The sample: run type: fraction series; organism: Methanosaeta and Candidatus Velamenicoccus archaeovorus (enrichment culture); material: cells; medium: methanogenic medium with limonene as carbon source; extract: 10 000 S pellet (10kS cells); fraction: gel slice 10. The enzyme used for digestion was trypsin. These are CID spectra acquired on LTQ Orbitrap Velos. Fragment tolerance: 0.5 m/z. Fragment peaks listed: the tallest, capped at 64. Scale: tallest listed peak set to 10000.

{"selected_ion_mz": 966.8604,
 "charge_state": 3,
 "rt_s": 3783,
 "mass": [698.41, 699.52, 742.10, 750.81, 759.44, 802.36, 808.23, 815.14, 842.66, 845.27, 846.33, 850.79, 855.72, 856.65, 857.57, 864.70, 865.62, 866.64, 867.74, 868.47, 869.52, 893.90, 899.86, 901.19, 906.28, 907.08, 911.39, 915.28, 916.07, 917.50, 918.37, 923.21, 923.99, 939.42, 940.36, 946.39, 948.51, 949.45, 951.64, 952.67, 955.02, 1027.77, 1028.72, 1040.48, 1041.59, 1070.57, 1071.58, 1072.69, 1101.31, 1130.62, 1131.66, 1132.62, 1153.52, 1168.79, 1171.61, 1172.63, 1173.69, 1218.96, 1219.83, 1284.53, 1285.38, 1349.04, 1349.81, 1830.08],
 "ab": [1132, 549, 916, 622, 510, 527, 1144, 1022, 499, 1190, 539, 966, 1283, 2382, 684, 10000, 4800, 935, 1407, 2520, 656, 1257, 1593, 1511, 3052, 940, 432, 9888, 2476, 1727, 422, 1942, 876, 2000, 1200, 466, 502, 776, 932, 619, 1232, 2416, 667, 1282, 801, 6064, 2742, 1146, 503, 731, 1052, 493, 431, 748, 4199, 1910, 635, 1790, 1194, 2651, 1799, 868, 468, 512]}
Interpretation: RIVTEVPGVVSVTYNITPKPPSTMEAI
Confidence: 90%
Not ruled out: n/a
Modifications: none; Chemical formula: C130H216N32O40S; Matched intensity: 59%; Cleavages seen: 10 of 26; Observed mass: 2897.559 Da
Annotation: b16++ 864.70, b17++ 915.28, y10+ 1070.57, y11+ 1171.61, b17-H2O++ 906.28, y10+ isotope 1071.58, y12+ or b24++ 1284.53, b19++ 1027.77, b24+++ 856.65, y11+ isotope 1172.63, b23++ 1218.96, b25+++ 899.86, b16-H2O++ 855.72, b18-NH3++ or b18-H2O++ 955.02, y8+ 845.27, b15++ 808.23, b6+ 698.41, b9+ 951.64, b14-H2O++ 742.10, b25++ 1349.04, b14++ 750.81, b9+ isotope 952.67, b6+ isotope 699.52, y8+ isotope 846.33, y21++ 1101.31, y11-H2O+ 1153.52